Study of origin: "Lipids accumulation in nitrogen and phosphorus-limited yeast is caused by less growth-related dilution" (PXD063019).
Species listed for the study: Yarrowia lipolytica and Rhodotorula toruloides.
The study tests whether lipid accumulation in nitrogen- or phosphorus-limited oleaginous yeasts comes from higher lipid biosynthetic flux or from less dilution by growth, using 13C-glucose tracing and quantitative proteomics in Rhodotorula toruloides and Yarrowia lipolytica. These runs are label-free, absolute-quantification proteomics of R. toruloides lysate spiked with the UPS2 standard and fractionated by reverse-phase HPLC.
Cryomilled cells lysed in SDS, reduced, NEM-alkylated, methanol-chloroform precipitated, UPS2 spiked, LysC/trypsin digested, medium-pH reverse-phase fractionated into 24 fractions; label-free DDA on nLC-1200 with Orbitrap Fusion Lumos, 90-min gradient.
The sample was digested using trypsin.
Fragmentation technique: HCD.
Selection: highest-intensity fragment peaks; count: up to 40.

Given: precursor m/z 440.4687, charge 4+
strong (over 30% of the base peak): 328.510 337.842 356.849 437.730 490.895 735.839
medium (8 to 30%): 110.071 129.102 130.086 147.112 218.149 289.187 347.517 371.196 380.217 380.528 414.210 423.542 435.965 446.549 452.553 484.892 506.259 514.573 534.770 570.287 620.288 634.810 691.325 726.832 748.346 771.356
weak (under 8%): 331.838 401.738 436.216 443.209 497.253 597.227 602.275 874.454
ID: RRFGLEDHGAESDAAK 0.99
PTMs: none; Molecular formula: C73H115N25O26; Calculated mass: 1757.8445 Da; Cleavages seen: 10 of 15; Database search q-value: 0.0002
Fragment ions: imm H at 110.071; y1-18 at 129.102; y1-17 at 130.086; y1 at 147.112; y2 at 218.149; y3 at 289.187; b8(3+) at 337.842; b9(3+) at 356.849; b6(2+) at 380.217; b10(3+) at 380.528; b11(3+) at 423.542; p-18(4+) at 435.965; p-18(4+) iso1 at 436.216; b7(2+) at 437.730; y9(2+) at 443.209; b12(3+) at 452.553; b13(3+) at 490.895; b8-18(2+) at 497.253; b8(2+) at 506.259; b14(3+) at 514.573; b9(2+) at 534.770; b10(2+) at 570.287; y6-18 at 602.275; y6 at 620.288; b11(2+) at 634.810; y7 at 691.325; b13-18(2+) at 726.832; b13(2+) at 735.839; y8 at 748.346; b14(2+) at 771.356; b7 at 874.454